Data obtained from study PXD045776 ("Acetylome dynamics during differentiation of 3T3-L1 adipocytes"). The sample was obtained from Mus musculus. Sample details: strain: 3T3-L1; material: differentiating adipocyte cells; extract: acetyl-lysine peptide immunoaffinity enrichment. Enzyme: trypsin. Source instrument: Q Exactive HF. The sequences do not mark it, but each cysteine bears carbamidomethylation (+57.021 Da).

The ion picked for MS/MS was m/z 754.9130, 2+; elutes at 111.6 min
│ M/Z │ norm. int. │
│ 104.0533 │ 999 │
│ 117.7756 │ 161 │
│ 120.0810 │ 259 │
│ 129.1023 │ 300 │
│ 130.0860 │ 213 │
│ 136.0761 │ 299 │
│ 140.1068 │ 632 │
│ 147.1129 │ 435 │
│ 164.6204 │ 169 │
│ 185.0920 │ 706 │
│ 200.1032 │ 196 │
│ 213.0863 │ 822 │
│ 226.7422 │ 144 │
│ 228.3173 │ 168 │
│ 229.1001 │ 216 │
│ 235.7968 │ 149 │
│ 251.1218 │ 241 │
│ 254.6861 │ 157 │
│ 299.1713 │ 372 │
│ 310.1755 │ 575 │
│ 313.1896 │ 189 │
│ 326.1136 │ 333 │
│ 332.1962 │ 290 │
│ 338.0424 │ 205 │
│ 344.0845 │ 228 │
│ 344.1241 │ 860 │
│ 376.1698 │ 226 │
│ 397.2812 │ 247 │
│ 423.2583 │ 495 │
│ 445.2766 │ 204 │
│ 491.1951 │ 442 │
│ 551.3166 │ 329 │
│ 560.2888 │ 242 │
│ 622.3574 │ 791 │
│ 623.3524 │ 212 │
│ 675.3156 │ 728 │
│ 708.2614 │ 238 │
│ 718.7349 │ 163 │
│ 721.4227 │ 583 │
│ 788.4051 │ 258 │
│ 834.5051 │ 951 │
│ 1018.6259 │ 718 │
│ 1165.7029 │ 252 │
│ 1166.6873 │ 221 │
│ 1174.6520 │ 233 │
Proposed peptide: DPMFK(+56.03)LVAQLYK (0.90)
Modifications: propionylation on K5; Molecular formula: C72H113N15O18S; Monoisotopic mass: 1507.8109 Da; Cleavages seen: 10 of 11; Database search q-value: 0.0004; Protein: Citrate synthase, mitochondrial (Cs, Q9CZU6); Position in protein: 371-382; Measured neutral mass: 1507.811 Da; Order not fixed by the main ion series: D1-P2
Explained peaks: 104.0533 -> Imm-M; 120.0810 -> Imm-F; 129.1023 -> y1-H2O; 130.0860 -> y1-NH3; 136.0761 -> Imm-Y; 147.1129 -> y1; 185.0920 -> a2; 200.1032 -> internal AQ; 213.0863 -> b2; 229.1001 -> internal PM; 299.1713 -> internal VAQ; 310.1755 -> y2; 326.1136 -> b3-H2O; 332.1962 -> internal FK(+56.03); 344.1241 -> b3; 376.1698 -> internal PMF; 397.2812 -> internal K(+56.03)LV; 423.2583 -> y3; 445.2766 -> internal FK(+56.03)L; 491.1951 -> b4; 551.3166 -> y4; 560.2888 -> internal PMFK(+56.03); 622.3574 -> y5; 675.3156 -> b5; 721.4227 -> y6; 788.4051 -> b6; 834.5051 -> y7; 1018.6259 -> y8; 1165.7029 -> y9